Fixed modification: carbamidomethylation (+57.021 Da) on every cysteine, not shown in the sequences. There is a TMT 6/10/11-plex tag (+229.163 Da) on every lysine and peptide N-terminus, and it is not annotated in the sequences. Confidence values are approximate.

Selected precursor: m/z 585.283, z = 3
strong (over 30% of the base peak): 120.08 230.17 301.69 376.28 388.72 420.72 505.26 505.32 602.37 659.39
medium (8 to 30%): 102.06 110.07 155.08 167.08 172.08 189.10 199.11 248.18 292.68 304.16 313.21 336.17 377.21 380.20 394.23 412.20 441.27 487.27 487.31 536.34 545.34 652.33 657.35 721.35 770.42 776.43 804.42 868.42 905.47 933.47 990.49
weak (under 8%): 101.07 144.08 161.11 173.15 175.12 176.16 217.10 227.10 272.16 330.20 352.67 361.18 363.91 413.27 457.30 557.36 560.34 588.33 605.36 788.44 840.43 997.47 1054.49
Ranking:
* M[Oxidation]QFS[Phospho]FEGPEK | 0.99
PTMs: oxidation on M1 and phosphorylation on S4
Intensity explained: 58%
Bond coverage: 8 of 9
From protein: IQ motif and SEC7 domain-containing protein 1 (Iqsec1, Q8R0S2)
Fragment annotation: 376.28 y(1) +K | 505.32 y(2) +E | 602.37 y(3) +P | 301.69 y(3)^2 | 659.39 y(4) +G | 330.20 y(4)^2 | 788.44 y(5) +E | 377.21 b(1) +M[Oxidation] | 505.26 b(2) +Q | 652.33 b(3) +F | 487.31 y(2)-H2O | 292.68 y(3)-H2O^2 | 770.42 y(5)-H2O | 441.27 b(2)-CH4SO | 588.33 b(3)-CH4SO | 721.35 b(4)-H3PO4 | 868.42 b(5)-H3PO4 | 997.47 b(6)-H3PO4 | 1054.49 b(7)-H3PO4 | 155.08 internal-GP | 199.11 internal-PE-CO | 227.10 internal-PE | 101.07 immonium Q | 102.06 immonium E | 120.08 immonium F | 230.17 intact tag

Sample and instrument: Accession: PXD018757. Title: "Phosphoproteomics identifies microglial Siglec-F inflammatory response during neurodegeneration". Material from Mus musculus was analysed. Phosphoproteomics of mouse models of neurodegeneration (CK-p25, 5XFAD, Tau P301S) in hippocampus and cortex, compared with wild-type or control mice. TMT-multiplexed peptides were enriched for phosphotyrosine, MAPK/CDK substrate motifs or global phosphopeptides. Conditions of this sample: method: TMT labelled, phosphopeptide enrichment, LC-MS/MS. Proteins were subjected to digestion with trypsin. Fragmentation = HCD.